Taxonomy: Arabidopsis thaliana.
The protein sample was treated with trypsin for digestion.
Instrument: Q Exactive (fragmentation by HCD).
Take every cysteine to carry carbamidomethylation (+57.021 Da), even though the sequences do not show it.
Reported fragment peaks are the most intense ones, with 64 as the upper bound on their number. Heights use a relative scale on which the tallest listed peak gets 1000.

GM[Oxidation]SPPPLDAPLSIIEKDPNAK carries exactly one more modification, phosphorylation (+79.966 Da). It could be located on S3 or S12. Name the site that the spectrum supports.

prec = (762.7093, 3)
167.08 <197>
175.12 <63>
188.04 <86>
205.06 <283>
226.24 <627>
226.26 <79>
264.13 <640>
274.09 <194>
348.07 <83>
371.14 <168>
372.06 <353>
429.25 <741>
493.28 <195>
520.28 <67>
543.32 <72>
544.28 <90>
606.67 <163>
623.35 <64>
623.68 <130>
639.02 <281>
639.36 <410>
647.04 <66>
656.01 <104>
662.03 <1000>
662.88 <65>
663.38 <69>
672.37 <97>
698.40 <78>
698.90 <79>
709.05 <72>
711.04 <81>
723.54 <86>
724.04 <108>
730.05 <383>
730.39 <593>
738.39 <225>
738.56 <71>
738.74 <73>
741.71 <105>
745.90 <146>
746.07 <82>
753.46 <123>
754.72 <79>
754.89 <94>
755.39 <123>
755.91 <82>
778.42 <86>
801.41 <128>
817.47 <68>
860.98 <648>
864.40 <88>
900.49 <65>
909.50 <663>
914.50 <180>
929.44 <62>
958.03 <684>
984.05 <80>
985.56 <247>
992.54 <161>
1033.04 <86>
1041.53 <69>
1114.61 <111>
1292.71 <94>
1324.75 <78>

Compatible with y16++ at 860.98, y17++ at 909.50 and y18++ at 958.03: S3. Not compatible: S12. The position is S3, as in GM[Oxidation]S[Phospho]PPPLDAPLSIIEKDPNAK.

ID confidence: 99%
Peaks accounted for: {"b2": 205.06, "b3-H3PO4": 274.09, "b4-H3PO4": 371.14, "b3": 372.06, "y4": 429.25, "internal PPPLD": 520.28, "y5": 544.28, "y18+++": 639.02, "y18+++ iso1": 639.36, "y12++": 662.88, "y12++ iso1": 663.38, "y6": 672.37, "y13++": 698.40, "y13++ iso1": 698.90, "precursor-H3PO4+++": 730.05, "precursor-H3PO4+++ iso1": 730.39, "y14++": 755.91, "y7": 801.41, "y16++": 860.98, "b9-H3PO4": 864.40, "y17-H2O++": 900.49, "y17++": 909.50, "y8": 914.50, "b17++": 929.44, "y18++": 958.03, "y19-H3PO4++": 992.54, "y19++": 1041.53, "y10": 1114.61, "y12": 1324.75}